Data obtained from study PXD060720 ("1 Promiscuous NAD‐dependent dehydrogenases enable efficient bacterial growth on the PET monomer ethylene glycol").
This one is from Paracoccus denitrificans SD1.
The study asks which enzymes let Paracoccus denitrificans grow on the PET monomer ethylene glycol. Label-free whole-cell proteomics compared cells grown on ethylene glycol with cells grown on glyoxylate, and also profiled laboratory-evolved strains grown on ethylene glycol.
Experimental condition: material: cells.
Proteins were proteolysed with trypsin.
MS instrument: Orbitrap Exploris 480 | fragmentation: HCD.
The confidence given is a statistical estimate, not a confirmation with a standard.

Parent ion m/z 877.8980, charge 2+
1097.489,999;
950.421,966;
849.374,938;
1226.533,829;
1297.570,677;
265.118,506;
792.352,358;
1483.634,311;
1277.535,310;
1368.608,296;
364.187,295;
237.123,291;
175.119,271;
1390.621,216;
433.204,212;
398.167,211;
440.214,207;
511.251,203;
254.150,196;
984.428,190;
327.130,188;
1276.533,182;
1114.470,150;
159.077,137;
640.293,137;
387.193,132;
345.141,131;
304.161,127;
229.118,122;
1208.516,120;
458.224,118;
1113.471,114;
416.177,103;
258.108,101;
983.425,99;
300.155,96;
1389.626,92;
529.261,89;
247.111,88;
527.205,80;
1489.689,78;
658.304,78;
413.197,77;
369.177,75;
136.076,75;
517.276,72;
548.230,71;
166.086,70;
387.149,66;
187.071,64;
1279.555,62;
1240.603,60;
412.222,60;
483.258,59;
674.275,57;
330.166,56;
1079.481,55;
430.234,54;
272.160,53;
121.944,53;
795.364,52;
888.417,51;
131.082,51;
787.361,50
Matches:
  GTIDAAEFTGPFDEER (very high, 99%)
PTMs: none; Error: +1.1 ppm; Backbone bonds with an ion: 13 of 15; Protein match: TRAP dicarboxylate transporter-DctP subunit (Pden_0193, A1AYG5); Observed mass: 1753.781 Da; Order taken from the database: G1-T2, P11-F12
Explained peaks: 131.08 a2; 159.08 b2; 175.12 y1; 187.07 DA internal; 229.12 ID internal; 254.15 b3-H2O; 258.11 DAA internal; 272.16 b3; 300.16 IDA internal; 304.16 y2; 330.17 TID internal; 369.18 b4-H2O; 387.15 DAAE internal; 416.18 y3-NH3; 433.20 y3; 440.21 b5-H2O; 458.22 b5; 511.25 b6-H2O; 529.26 b6; 548.23 y4; 640.29 b7-H2O; 658.30 b7; 787.36 b8-H2O; 792.35 y6; 849.37 y7; 888.42 b9-H2O; 950.42 y8; 1079.48 y9-H2O; 1097.49 y9; 1208.52 y10-H2O; 1226.53 y10; 1279.56 y11-H2O; 1297.57 y11; 1368.61 y12; 1483.63 y13